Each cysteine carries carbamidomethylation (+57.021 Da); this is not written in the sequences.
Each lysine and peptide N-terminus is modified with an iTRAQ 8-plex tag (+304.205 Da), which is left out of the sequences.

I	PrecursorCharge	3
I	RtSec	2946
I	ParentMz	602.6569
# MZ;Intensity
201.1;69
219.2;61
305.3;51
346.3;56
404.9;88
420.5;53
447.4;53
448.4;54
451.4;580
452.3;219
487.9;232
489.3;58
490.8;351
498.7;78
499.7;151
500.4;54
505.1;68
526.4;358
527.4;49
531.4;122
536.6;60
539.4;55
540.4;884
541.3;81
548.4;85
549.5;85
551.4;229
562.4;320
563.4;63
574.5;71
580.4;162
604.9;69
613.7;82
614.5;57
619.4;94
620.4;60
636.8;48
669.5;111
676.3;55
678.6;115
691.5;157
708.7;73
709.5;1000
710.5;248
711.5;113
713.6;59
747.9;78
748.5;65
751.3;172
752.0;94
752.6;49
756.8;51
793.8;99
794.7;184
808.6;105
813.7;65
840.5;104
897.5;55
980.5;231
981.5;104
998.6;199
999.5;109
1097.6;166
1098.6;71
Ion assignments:
ion	m/z
y1+	451.4
y2+	580.4
y3+	709.5
y4+	808.6
y4++	404.9
y7++	548.4
b2+	551.4
b4+	840.5
b5+	897.5
b6+	998.6
b6++	499.7
b7+	1097.6
b9++	678.6
y2-H2O+	562.4
y3-H2O+	691.5
y7-H2O++	539.4
y8-H2O++	619.4
b6-H2O+	980.5
b6-H2O++	490.8
b7-H2O++	540.4
b8-H2O++	604.9
b9-H2O++ or y9-NH3++	669.5
y3+ 13C	710.5
b6-H2O+ 13C	981.5
b6+ 13C	999.5
b7+ 13C	1098.6
First choice: FVCEGTVEEK
Confidence: 0.99
Modifications: only the fixed ones
Mass error: -0.1 ppm
Share of listed intensity explained: 63%
Cleavages seen: 8 of 9
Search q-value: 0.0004
Neutral mass: 1804.949 Da
Residues whose order the peaks leave open: F1-V2

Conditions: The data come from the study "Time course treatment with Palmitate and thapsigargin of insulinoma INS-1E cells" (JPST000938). The material is from Rattus rattus. Experimental condition: material: INS-1E insulinoma cells; strain: INS-1E. Enzyme: trypsin. The instrument was LTQ Orbitrap Velos, and the fragmentation method was CID. Fragment m/z values are accurate only to about 0.5.